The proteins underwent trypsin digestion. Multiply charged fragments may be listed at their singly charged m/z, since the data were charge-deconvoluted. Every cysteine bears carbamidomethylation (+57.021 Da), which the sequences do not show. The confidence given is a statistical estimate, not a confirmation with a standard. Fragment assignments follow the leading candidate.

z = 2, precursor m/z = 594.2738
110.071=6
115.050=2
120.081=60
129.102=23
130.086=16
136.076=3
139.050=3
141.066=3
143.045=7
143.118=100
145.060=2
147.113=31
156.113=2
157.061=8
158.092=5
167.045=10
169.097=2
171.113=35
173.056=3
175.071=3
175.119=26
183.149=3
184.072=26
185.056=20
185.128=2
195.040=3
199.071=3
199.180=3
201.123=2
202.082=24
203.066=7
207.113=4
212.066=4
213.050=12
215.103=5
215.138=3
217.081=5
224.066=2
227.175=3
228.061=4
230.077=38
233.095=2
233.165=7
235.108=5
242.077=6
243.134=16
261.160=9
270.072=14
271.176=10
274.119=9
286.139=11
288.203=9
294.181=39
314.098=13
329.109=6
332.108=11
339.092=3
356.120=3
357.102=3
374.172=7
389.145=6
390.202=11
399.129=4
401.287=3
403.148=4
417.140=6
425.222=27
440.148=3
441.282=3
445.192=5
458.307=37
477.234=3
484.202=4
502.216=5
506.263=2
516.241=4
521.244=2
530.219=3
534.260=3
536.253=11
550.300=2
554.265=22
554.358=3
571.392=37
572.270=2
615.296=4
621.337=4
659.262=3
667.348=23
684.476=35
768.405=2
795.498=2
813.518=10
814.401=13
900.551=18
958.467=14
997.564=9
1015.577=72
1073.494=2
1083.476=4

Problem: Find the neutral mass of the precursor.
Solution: Neutral mass: 1186.533 Da; formula: (m/z − 1.00728) × 2.

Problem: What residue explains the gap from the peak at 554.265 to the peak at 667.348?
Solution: Gap 113.083: leucine or isoleucine (L/I), residue mass 113.084.

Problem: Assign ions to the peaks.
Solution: y1 147.113 | y2 294.181 | y3 425.222 | y4 554.265 | y5 667.348 | y8 958.467 | y9 1073.494 | b2 230.077 | y1-H2O 129.102 | y1-NH3 130.086 | y4-H2O 536.253 | b2-H2O 212.066 | b2-NH3 213.050 | b3-NH3 270.072 | b4-H2O 356.120 | b4-NH3 357.102 | a2 202.082 | LEM internal 374.172 | FLE internal 390.202 | SFLE internal 477.234 | FLEM internal 521.244 | Imm-F 120.081

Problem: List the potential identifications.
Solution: NDGSFLEMFK
Assignment confidence: 99%

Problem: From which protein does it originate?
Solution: Cytochrome c oxidase subunit 6B1 (SFRICE_000220, A0A2H1V360, Spodoptera frugiperda), residues 547 to 556 (other genes whose proteins hold it: 2).

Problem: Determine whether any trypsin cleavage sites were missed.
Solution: None were missed.